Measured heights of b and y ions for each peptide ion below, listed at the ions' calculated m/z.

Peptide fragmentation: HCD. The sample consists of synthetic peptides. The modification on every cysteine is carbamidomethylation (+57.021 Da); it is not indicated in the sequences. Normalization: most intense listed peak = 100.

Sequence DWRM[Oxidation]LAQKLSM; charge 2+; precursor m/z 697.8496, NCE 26
	150.058 20 [y(1)]
	237.090 12 [y(2)]
	350.174 4 [y(3)]
	395.189 2 [b(6)²⁺]
	458.215 2 [b(3)]
	459.219 4 [b(7)²⁺]
	478.269 10 [y(4)]
	523.266 19 [b(8)²⁺]
	579.808 100 [b(9)²⁺]
	606.328 4 [y(5)]
	623.324 47 [b(10)²⁺]
	640.336 71 [y(10)²⁺]
	677.365 4 [y(6)]
	718.334 9 [b(5)]
	789.371 12 [b(6)]
	917.430 21 [b(7)]
	1045.525 9 [b(8)]

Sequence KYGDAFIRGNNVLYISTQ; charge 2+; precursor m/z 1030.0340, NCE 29
	147.076 46 [y(1)]
	248.124 36 [y(2)]
	292.166 6 [b(2)]
	335.156 20 [y(3)]
	448.240 11 [y(4)]
	464.214 14 [b(4)]
	535.251 4 [b(5)]
	611.304 12 [y(5)]
	618.810 10 [b(11)²⁺]
	668.344 31 [b(12)²⁺]
	682.320 4 [b(6)]
	724.388 7 [y(6)]
	724.886 66 [b(13)²⁺]
	795.404 4 [b(7)]
	806.418 100 [b(14)²⁺]
	862.960 64 [b(15)²⁺]
	884.455 6 [y(16)²⁺]
	906.476 19 [b(16)²⁺]
	951.505 5 [b(8)]
	956.999 20 [b(17)²⁺]
	965.987 3 [y(17)²⁺]
	1236.612 4 [b(11)]
	1264.664 3 [y(11)]
	1335.680 10 [b(12)]
	1448.765 9 [b(13)]
	1611.828 4 [b(14)]

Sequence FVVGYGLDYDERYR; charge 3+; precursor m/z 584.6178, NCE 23
	175.119 1 [y(1)]
	247.144 20 [b(2)]
	247.645 1 [y(3)²⁺]
	312.167 1 [y(4)²⁺]
	346.213 2 [b(3)]
	369.680 1 [y(5)²⁺]
	403.234 1 [b(4)]
	451.212 2 [y(6)²⁺]
	494.283 1 [y(3)]
	508.725 1 [y(7)²⁺]
	565.267 1 [y(8)²⁺]
	566.297 1 [b(5)]
	593.778 7 [y(9)²⁺]
	623.319 1 [b(6)]
	623.326 1 [y(4)]
	675.310 7 [y(10)²⁺]
	703.820 38 [y(11)²⁺]
	753.355 100 [y(12)²⁺]
	802.889 4 [y(13)²⁺]
	901.416 1 [y(6)]

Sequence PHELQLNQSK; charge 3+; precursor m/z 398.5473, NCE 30
	147.113 84 [y(1)]
	234.145 32 [y(2)]
	235.119 100 [b(2)]
	303.156 17 [b(5)²⁺]
	362.203 12 [y(3)]
	364.162 50 [b(3)]
	476.246 57 [y(4)]
	477.246 63 [b(4)]
	589.330 33 [y(5)]
	605.304 29 [b(5)]

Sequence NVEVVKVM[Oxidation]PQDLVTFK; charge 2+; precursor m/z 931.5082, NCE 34
	147.113 22 [y(1)]
	214.119 76 [b(2)]
	294.181 25 [y(2)]
	343.161 100 [b(3)]
	395.229 34 [y(3)]
	442.230 63 [b(4)]
	494.297 12 [y(4)]
	541.298 12 [b(5)]
	607.381 15 [y(5)]
	661.363 10 [y(11)²⁺]
	722.408 5 [y(6)]
	768.461 22 [b(7)]
	824.953 4 [y(14)²⁺]
	850.467 5 [y(7)]
	915.497 12 [b(8)]
	947.520 45 [y(8)]
	1094.555 12 [y(9)]
	1193.623 12 [y(10)]
	1255.635 6 [b(11)]
	1321.718 12 [y(11)]
	1420.787 10 [y(12)]

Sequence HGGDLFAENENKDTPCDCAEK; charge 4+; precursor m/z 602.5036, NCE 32
	147.113 9 [y(1)]
	195.088 6 [b(2)]
	252.109 1 [b(3)]
	254.115 1 [y(4)²⁺]
	276.155 5 [y(2)]
	314.148 5 [b(6)²⁺]
	347.193 5 [y(3)]
	349.666 5 [b(7)²⁺]
	367.136 25 [b(4)]
	440.170 30 [y(7)²⁺]
	471.209 1 [b(9)²⁺]
	480.220 100 [b(5)]
	490.694 1 [y(8)²⁺]
	507.223 16 [y(4)]
	535.731 1 [b(10)²⁺]
	612.255 5 [y(10)²⁺]
	622.250 13 [y(5)]
	627.289 68 [b(6)]
	669.277 12 [y(11)²⁺]
	698.326 29 [b(7)]
	714.313 9 [b(13)²⁺]
	733.798 5 [y(12)²⁺]
	757.316 2 [y(20)³⁺]
	764.837 4 [b(14)²⁺]
	782.281 19 [y(6)]
	790.819 21 [y(13)²⁺]
	827.368 8 [b(8)]
	855.341 11 [y(14)²⁺]
	879.333 43 [y(7)]
	890.859 14 [y(15)²⁺]
	941.411 2 [b(9)]
	980.381 9 [y(8)]
	1095.408 11 [y(9)]
	1223.503 2 [y(10)]
	1337.546 1 [y(11)]

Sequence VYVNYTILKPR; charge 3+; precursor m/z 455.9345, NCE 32
	175.119 17 [y(1)]
	200.637 1 [y(3)²⁺]
	257.179 3 [y(4)²⁺]
	263.139 83 [b(2)]
	272.172 72 [y(2)]
	313.721 10 [y(5)²⁺]
	362.207 2 [b(3)]
	364.245 27 [y(6)²⁺]
	400.267 55 [y(3)]
	445.777 38 [y(7)²⁺]
	502.798 64 [y(8)²⁺]
	513.351 100 [y(4)]
	552.332 47 [y(9)²⁺]
	626.435 66 [y(5)]
	633.864 14 [y(10)²⁺]
	639.314 1 [b(5)]
	727.482 90 [y(6)]
	740.361 1 [b(6)]
	890.546 51 [y(7)]
	1004.589 50 [y(8)]
	1103.657 2 [y(9)]

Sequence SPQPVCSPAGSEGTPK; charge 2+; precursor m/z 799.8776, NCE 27
	147.113 1 [y(1)]
	185.092 8 [b(2)]
	244.166 23 [y(2)]
	313.151 17 [b(3)]
	345.213 1 [y(3)]
	402.235 4 [y(4)]
	410.203 3 [b(4)]
	422.214 1 [y(9)²⁺]
	465.730 1 [y(10)²⁺]
	509.272 12 [b(5)]
	531.277 2 [y(5)]
	545.745 3 [y(11)²⁺]
	595.280 2 [y(12)²⁺]
	618.309 1 [y(6)]
	643.806 58 [y(13)²⁺]
	669.302 8 [b(6)]
	675.331 6 [y(7)]
	707.835 26 [y(14)²⁺]
	746.368 2 [y(8)]
	756.362 18 [y(15)²⁺]
	843.421 31 [y(9)]
	853.387 1 [b(8)]
	924.424 2 [b(9)]
	930.453 22 [y(10)]
	981.446 1 [b(10)]
	1068.478 1 [b(11)]
	1090.483 28 [y(11)]
	1189.552 7 [y(12)]
	1197.521 2 [b(12)]
	1254.542 1 [b(13)]
	1286.604 100 [y(13)]
	1355.590 7 [b(14)]
	1414.663 6 [y(14)]

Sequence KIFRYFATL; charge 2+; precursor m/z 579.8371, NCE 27
	132.102 24 [y(1)]
	233.150 61 [y(2)]
	242.186 9 [b(2)]
	304.187 5 [y(3)]
	389.255 2 [b(3)]
	428.247 9 [b(6)²⁺]
	451.255 1 [y(4)]
	463.766 33 [b(7)²⁺]
	514.290 78 [b(8)²⁺]
	545.356 7 [b(4)]
	614.318 2 [y(5)]
	708.419 6 [b(5)]
	770.420 8 [y(6)]
	855.488 22 [b(6)]
	917.488 100 [y(7)]
	926.525 67 [b(7)]
	1027.572 18 [b(8)]
	1030.572 57 [y(8)]

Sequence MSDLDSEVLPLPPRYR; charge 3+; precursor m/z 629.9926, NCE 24
	175.119 3 [y(1)]
	219.080 25 [b(2)]
	334.107 26 [b(3)]
	344.698 3 [y(5)²⁺]
	401.240 1 [y(6)²⁺]
	447.191 7 [b(4)]
	449.767 14 [y(7)²⁺]
	506.309 12 [y(8)²⁺]
	555.843 13 [y(9)²⁺]
	562.218 7 [b(5)]
	620.364 24 [y(10)²⁺]
	663.880 53 [y(11)²⁺]
	721.394 95 [y(12)²⁺]
	777.936 33 [y(13)²⁺]
	835.449 85 [y(14)²⁺]
	878.965 100 [y(15)²⁺]
	898.526 2 [y(7)]